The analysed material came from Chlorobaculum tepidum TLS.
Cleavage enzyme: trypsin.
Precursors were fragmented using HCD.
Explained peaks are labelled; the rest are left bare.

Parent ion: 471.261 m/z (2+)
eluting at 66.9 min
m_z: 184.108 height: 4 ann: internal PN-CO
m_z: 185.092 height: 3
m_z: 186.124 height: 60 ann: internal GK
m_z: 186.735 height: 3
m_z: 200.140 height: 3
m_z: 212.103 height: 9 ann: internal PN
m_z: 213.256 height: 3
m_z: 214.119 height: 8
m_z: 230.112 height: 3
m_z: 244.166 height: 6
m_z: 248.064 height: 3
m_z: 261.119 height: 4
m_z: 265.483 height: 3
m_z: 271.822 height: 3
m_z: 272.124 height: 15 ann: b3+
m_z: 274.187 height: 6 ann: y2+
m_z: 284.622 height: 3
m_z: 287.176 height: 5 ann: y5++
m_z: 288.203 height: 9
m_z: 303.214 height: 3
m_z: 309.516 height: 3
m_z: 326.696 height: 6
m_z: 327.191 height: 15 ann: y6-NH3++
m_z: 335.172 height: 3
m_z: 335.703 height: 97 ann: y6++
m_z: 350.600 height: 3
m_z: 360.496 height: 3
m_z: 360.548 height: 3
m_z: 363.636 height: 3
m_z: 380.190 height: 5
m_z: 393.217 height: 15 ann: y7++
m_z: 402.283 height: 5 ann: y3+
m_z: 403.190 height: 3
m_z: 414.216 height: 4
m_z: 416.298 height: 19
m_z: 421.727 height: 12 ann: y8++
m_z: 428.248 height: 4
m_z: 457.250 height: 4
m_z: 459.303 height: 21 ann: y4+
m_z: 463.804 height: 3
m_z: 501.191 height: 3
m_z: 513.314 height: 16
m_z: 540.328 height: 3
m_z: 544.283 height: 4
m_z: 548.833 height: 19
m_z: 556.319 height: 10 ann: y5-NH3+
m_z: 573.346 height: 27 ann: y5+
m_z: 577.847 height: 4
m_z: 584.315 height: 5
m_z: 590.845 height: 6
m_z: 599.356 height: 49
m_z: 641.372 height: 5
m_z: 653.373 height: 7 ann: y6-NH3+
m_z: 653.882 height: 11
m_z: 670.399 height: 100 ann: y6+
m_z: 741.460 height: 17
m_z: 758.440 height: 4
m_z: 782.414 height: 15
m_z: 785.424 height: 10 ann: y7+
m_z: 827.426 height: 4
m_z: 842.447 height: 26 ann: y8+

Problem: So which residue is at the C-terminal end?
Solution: That is arginine (R).

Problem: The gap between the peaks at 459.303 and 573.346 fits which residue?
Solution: Observed 114.043, residue mass 114.043, matched to asparagine (N).

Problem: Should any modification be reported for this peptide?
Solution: None to report.

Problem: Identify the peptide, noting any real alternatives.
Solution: {"VGDPNGKVR": 0.99}

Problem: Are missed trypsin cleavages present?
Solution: 1 left uncut: after K7.